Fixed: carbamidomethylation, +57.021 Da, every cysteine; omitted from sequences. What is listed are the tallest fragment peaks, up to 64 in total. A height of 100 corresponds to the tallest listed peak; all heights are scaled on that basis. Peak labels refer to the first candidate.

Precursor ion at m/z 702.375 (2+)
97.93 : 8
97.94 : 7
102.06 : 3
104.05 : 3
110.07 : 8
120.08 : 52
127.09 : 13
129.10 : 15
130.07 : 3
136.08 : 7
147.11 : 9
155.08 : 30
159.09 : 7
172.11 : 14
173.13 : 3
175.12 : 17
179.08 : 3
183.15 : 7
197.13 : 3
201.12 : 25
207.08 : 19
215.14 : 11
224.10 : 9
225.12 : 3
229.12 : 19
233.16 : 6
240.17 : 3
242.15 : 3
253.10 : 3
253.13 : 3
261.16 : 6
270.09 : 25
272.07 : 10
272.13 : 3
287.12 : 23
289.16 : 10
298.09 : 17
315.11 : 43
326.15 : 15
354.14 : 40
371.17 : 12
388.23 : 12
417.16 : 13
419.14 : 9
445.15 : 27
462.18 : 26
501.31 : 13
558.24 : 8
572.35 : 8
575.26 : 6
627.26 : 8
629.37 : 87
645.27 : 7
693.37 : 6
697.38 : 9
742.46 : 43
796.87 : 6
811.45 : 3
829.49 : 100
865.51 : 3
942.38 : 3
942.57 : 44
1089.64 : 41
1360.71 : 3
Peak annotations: 175.12 = y1, 289.16 = y2, 388.23 = y3, 501.31 = y4, 572.35 = y5, 629.37 = y6, 742.46 = y7, 829.49 = y8, 942.57 = y9, 1089.64 = y10, 155.08 = b1, 315.11 = b2, 462.18 = b3, 575.26 = b4, 272.13 = y2-17, 298.09 = b2-17, 445.15 = b3-17, 558.24 = b4-17, 645.27 = b5-17, 127.09 = a1, 287.12 = a2, 693.37 = precursor-18^2+, 173.13 = internal LS-28, 201.12 = internal LS, 233.16 = internal FL-28, 242.15 = internal LGA, 261.16 = internal FL, 120.08 = imm(F)
Candidate: (+26)-QCFLSLGALVNR - 85%
Modifications: an acetaldehyde adduct on the N-terminus; Matched intensity: 67%; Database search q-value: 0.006; Protein: Vitellogenin (NEMVEDRAFT_v1g205229, A7S177); Taxon: Nematostella vectensis; Measured neutral mass: 1402.735 Da

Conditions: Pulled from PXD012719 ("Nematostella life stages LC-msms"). The analysed material came from Nematostella vectensis. Enzyme used for proteolysis: trypsin. Run on Q Exactive, fragmented with HCD.